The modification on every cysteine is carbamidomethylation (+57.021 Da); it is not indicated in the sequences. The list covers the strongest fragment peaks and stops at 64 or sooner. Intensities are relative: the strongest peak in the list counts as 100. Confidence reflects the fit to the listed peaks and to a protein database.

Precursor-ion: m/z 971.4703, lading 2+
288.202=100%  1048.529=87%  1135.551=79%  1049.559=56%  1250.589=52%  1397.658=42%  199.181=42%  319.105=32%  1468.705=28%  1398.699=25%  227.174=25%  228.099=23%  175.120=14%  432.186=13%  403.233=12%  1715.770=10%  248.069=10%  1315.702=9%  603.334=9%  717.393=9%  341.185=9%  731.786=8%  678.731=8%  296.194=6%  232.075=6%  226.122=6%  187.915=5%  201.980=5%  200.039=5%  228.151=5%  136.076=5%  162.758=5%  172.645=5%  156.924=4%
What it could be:
* LISCAFDSPSFNTVDLR | 0.99
Error: -2.1 ppm | Share of listed intensity explained: 66% | Protein match: Decapping nuclease RAI1 (RAI1, P53063) | Protein's organism: Saccharomyces cerevisiae | Measured neutral mass: 1940.926 Da
Peak annotations:
y(1): 175.120
a(2): 199.181
b(2): 227.174
CA internal: 232.075
SC internal: 248.069
y(2): 288.202
b(3)-18: 296.194
SCA internal: 319.105
y(3): 403.233
ISCA internal: 432.186
y(5): 603.334
y(6): 717.393
y(9): 1048.529
y(11): 1250.589
y(12): 1397.658
y(13): 1468.705
y(15): 1715.770

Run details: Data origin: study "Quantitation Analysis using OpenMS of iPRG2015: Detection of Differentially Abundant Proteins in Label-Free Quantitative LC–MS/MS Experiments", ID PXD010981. Species of origin: Saccharomyces cerevisiae. Benchmark study testing how statistical analysis affects the detection of differentially abundant proteins in label-free LC-MS/MS. Four samples with a constant yeast tryptic digest background were spiked with six proteins at different known amounts, and each sample was analysed in three acquisitions. This project holds the OpenMS analysis exported to mzTab. Sample conditions: strain: S288c (ATCC 204508); material: tryptic digest of whole cells with spiked-in protein digests; spike-in mixture: sample 1. Proteins were cut into peptides with trypsin. Precursors were fragmented using HCD; instrument: Q Exactive.